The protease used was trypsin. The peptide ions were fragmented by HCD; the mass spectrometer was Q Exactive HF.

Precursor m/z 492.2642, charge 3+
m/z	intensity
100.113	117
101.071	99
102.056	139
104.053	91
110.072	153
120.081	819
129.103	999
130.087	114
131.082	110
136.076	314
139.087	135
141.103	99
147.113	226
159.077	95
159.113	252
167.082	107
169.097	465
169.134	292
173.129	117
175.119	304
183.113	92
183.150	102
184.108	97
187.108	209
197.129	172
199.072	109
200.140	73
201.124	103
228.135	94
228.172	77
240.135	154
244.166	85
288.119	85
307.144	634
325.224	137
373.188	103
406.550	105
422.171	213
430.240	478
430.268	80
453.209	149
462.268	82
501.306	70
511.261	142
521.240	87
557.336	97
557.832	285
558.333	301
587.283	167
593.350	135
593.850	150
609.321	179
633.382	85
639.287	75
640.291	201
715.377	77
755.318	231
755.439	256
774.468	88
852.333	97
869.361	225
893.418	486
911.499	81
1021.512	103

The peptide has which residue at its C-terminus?
K, that is, lysine.

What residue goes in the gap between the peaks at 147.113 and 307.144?
The residue matching the gap of 160.031 is cysteine (C) with carbamidomethylation, residue mass 160.031.

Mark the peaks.
147.113 -> y1, 307.144 -> y2, 422.171 -> y3, 521.240 -> y4, 893.418 -> y7, 1021.512 -> y8, 511.261 -> y8 2+, 609.321 -> y10 2+, 406.550 -> y10 3+, 187.108 -> b2, 129.103 -> y1-H2O, 130.087 -> y1-NH3, 169.097 -> b2-H2O, 240.135 -> b3-H2O, 159.113 -> a2, 325.224 -> PVK internal, 373.188 -> PFQ internal, 587.283 -> PFQVN(deam) internal, 101.071 -> Imm-Q, 120.081 -> Imm-F

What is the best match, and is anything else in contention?
VSAPVKPFQVN(deam)C(cam)K
Confidence: 99%
Competing matches: none in contention